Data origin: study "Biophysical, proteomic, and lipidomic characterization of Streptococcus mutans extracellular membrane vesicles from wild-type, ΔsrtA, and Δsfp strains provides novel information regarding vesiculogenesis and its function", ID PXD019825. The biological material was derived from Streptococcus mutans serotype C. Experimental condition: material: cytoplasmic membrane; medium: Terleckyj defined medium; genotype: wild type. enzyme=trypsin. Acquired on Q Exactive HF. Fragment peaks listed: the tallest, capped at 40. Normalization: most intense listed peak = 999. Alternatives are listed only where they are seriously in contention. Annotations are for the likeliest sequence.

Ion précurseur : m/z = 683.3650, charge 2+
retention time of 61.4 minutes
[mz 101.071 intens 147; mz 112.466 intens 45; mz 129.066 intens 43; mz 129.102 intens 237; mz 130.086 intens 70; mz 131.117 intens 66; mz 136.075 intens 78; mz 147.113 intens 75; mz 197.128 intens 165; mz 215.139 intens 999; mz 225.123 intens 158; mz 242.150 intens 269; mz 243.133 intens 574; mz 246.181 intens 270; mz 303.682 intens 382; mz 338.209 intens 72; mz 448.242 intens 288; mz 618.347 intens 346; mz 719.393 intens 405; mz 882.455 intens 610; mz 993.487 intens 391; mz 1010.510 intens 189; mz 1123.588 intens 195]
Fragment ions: 147.11 [y1], 246.18 [y2], 448.24 [y4], 618.35 [y6], 719.39 [y7], 882.46 [y8], 1010.51 [y9], 1123.59 [y10], 243.13 [b2], 129.10 [y1-H2O], 130.09 [y1-NH3], 993.49 [y9-NH3], 225.12 [b2-H2O], 338.21 [b3-H2O], 215.14 [a2], 242.15 [int(IQ)], 101.07 [Imm-Q], 136.08 [Imm-Y]
Plausible peptides:
1. EIIQYTGISDVK [0.99]
PTMs: none | Formula: C61H100N14O21 | Calculated monoisotopic mass: 1364.7187 Da | Precursor mass error: -2.4 ppm | Share of listed intensity explained: 88% | Bonds covered: 8 of 11 | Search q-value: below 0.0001 | Measured neutral mass: 1364.715 Da | Residues the ladder does not order: E1-I2, G7-I8, S9-D10